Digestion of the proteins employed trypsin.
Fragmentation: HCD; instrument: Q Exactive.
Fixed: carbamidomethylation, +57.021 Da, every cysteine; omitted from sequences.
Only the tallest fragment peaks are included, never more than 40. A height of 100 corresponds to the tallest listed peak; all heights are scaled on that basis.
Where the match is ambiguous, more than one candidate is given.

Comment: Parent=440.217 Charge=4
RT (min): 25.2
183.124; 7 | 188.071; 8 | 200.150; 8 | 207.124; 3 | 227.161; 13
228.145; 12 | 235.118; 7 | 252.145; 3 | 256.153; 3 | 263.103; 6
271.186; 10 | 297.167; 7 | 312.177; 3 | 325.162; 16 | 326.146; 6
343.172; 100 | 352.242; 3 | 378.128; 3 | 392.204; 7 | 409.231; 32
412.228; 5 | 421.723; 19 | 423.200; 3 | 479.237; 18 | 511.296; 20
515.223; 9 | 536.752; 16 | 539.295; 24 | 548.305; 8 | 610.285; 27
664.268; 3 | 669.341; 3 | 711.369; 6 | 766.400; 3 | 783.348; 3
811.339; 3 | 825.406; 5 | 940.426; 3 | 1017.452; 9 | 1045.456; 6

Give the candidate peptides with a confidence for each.
* RADPVFDDNYRPHR, confident

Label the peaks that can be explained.
* 343.172 = b(3)
* 409.231 = y(3)
* 610.285 = y(9)²⁺
* 539.295 = b(5)
* 511.296 = a(5)
* 421.723 = y(6)²⁺
* 479.237 = y(7)²⁺
* 325.162 = b(3)-H2O
* 536.752 = y(8)²⁺
* 228.145 = b(2)
* 548.305 = y(4)-NH3
* 200.150 = a(2)
* 392.204 = y(3)-NH3
* 235.118 = PH internal
* 711.369 = y(5)-NH3
* 263.103 = FD internal
* 326.146 = b(3)-NH3
* 825.406 = y(6)-NH3
* 207.124 = PH-CO internal
* 312.177 = y(2)
* 378.128 = FDD internal
* 669.341 = b(6)-NH3
* 423.200 = b(4)-NH3

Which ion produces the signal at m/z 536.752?
The signal at m/z 536.752 is annotated y(8)²⁺: the last 8 residues (DDNYRPHR), charge 2+.

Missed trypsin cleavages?
Cleavage did not occur after R1; the total is 1.

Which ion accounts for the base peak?
m/z: 343.172 | Ion: b(3) | Description: the first 3 residues (RAD), charge 1+